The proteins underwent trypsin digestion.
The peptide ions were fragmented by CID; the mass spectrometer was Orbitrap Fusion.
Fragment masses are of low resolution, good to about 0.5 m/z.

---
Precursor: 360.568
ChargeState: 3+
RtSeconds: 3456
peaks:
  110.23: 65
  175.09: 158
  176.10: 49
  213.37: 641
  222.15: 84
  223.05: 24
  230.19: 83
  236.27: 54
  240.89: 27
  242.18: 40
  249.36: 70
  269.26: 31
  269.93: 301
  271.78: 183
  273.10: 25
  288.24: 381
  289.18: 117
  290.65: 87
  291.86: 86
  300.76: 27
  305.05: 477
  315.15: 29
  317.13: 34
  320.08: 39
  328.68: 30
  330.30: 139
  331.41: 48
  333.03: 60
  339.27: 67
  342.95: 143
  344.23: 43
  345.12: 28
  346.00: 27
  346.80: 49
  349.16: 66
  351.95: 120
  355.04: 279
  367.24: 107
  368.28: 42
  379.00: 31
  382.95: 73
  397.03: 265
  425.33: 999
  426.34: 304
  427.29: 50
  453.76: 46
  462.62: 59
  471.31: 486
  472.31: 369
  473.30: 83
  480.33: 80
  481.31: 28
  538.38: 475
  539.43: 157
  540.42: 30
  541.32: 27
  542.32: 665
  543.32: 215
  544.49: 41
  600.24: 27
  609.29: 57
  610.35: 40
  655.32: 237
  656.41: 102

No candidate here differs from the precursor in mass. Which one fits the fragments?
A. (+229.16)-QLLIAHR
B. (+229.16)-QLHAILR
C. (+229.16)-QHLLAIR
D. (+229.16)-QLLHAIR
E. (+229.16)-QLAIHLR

Choice E ((+229.16)-QLAIHLR). Ion matches (b and y): 6 for A, 9 for B, 7 for C, 7 for D and 13 for E.

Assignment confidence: 99%
What each peak is: y1 (175.09), y3++ (213.37), y4++ (269.93), b3++ (271.78), y2 (288.24), y5++ (305.05), a1 (330.30), b5++ (397.03), y3 (425.33), y3 13C (426.34), b2 (471.31), y4 (538.38), y4 13C (539.43), b3 (542.32), b3 13C (543.32), y5 (609.29), b4 (655.32), b4 13C (656.41)